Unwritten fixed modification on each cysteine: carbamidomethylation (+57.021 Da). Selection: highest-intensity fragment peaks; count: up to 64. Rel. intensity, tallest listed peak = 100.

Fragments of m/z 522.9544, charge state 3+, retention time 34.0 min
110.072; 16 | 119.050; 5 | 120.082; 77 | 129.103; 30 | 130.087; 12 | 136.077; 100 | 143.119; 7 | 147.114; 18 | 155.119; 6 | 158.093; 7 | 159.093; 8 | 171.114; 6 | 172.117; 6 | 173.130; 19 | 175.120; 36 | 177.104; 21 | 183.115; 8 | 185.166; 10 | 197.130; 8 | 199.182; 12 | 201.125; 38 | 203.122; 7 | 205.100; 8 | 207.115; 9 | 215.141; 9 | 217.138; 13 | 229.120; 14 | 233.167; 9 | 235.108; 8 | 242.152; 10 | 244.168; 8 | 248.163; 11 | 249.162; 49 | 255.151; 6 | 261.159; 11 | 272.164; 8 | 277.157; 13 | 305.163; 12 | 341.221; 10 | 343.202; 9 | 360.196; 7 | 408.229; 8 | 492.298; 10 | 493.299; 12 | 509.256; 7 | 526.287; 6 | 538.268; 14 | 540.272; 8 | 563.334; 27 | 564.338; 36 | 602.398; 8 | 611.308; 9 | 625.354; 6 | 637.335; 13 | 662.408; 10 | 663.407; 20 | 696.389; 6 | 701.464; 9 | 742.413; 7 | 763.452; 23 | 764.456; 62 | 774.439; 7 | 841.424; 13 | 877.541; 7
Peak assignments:
| m/z | ion |
|---|---|
| 147.114 | y1 +K |
| 248.163 | y2 +T |
| 540.272 | y4 +YE |
| 611.308 | y5 +A |
| 526.287 | b4 |
| 625.354 | b5 +V |
| 696.389 | b6 +A |
| 129.103 | y1-H2O |
| 130.087 | y1-NH3 |
| 509.256 | b4-NH3 |
| 120.082 | F immonium |
| 136.077 | Y immonium |
| 159.093 | W immonium |
Best match: KPWNVAFLAYETK
Confidence: 0.99
Modified residues: none
Chemical formula: C76H111N17O19
Cleavages seen: 7 of 12
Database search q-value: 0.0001
From protein: Complement component C9 (C9, Q62930)
Protein's organism: Rattus norvegicus
Neutral mass: 1565.841 Da

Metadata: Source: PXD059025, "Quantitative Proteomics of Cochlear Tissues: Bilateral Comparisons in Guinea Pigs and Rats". The study's record names Rattus norvegicus and Cavia porcellus. Recorded for this sample: run type: fraction series; material: cochlea (whole tissue); health: healthy; extract: SDS-PAGE in-gel trypsin digest; fraction: gel slice 4. Peptides were produced with trypsin as the protease. The fragmentation method was HCD, and the measurements were made on Q Exactive.